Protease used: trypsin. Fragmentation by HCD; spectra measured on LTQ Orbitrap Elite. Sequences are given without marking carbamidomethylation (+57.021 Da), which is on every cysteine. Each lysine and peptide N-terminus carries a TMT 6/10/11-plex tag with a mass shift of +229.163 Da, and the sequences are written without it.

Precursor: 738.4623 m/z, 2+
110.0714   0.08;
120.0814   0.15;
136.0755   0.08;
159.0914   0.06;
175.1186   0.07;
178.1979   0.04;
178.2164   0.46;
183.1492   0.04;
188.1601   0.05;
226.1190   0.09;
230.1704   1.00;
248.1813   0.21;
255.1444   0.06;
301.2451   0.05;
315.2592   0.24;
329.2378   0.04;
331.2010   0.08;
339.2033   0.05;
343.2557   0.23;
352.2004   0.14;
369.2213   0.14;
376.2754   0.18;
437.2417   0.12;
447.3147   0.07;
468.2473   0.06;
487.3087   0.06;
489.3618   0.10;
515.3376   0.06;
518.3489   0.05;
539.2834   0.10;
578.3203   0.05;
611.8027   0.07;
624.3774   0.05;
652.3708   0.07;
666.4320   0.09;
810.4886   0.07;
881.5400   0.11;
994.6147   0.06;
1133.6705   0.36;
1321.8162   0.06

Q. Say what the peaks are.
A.
175.12 → y1
369.22 → y3
666.43 → y6
1133.67 → y10
343.26 → b1
810.49 → b5
881.54 → b6
994.61 → b7
255.14 → y2-NH3
352.20 → y3-NH3
315.26 → a1
339.20 → int. PQL
468.25 → int. PQLE
539.28 → int. PQLEA
652.37 → int. PQLEAL
230.17 → intact tag

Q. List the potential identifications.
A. LPQLEALLPPR - 0.99

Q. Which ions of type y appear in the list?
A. y1, y3, y6 and y10.

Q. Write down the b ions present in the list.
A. b1, b5, b6 and b7.

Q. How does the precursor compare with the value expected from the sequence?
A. Since the calculated m/z is 738.4610, the error works out to +1.8 ppm.

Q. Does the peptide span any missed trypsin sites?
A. Count: 0.